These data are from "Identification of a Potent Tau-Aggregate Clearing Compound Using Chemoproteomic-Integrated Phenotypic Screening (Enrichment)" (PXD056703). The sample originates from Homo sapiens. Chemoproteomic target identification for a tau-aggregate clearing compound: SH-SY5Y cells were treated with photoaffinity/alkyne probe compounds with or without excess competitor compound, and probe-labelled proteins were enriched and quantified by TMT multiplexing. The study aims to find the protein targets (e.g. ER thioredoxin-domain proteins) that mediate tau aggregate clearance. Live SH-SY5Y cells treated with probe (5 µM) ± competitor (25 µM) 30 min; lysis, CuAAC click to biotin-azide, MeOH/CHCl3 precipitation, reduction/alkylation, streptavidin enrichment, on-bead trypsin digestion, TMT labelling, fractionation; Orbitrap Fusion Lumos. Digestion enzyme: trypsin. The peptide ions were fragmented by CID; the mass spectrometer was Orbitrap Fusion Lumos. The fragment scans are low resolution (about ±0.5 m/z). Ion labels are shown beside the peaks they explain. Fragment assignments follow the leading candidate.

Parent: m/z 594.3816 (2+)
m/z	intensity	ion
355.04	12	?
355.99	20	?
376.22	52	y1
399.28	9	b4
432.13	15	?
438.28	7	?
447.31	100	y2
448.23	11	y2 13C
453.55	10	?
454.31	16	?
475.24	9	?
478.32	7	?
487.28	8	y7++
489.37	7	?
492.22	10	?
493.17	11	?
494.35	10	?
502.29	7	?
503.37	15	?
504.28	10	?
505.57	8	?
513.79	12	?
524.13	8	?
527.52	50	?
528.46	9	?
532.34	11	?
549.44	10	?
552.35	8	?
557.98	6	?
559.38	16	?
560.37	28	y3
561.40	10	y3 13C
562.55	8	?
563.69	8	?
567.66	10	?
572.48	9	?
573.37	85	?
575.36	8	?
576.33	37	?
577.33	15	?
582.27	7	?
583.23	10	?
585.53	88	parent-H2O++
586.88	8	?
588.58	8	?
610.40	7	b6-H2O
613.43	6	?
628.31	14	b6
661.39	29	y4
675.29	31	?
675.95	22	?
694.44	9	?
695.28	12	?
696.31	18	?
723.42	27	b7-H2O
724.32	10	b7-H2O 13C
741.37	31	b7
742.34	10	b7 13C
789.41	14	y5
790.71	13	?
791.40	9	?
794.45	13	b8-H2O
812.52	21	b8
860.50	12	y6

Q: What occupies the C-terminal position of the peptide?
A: Lysine (K).

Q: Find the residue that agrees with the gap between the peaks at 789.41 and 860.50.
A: A residue mass of 71.04, that of alanine (A), matches the observed gap of 71.09.

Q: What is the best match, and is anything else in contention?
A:
1. TLLAQTLAK(+229.16) (prob. 99%)